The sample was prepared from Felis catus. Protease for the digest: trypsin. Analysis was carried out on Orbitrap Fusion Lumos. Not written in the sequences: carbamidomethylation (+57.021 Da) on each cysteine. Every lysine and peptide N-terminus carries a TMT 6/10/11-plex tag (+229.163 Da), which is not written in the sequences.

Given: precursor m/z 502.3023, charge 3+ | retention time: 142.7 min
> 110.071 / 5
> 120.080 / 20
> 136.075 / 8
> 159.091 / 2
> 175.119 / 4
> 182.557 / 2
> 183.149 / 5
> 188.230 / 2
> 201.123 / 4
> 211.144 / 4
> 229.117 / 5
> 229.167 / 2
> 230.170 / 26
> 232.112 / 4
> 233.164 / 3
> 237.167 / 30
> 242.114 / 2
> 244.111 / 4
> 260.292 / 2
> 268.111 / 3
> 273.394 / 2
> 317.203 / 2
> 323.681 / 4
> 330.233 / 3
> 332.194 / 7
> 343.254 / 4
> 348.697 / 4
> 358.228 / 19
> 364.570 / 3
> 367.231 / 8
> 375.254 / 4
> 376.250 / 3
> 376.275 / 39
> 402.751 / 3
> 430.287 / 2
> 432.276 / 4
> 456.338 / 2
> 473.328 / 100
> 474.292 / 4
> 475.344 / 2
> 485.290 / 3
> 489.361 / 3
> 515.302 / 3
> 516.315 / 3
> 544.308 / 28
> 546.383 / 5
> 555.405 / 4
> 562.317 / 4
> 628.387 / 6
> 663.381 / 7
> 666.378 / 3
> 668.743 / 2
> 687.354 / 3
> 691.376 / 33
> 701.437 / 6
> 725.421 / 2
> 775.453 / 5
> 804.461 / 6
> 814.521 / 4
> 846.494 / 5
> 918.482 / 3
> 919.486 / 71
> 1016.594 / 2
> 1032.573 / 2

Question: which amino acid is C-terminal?
That is lysine (K).

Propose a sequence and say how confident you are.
{"QWFLDLPK": 0.99}

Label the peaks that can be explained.
* 473.328 = y(2)
* 919.486 = b(5)
* 376.275 = y(1)
* 691.376 = b(3)
* 237.167 = y(2)^2
* 544.308 = b(2)
* 230.170 = whole tag
* 120.080 = Imm-F
* 358.228 = b(1)
* 663.381 = a(3)
* 804.461 = b(4)
* 701.437 = y(4)
* 229.117 = internal LD
* 183.149 = internal LP-CO
* 211.144 = internal LP
* 201.123 = internal LD-CO
* 814.521 = y(5)
* 330.233 = a(1)
* 516.315 = a(2)
* 1032.573 = b(6)
* 159.091 = Imm-W

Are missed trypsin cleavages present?
None.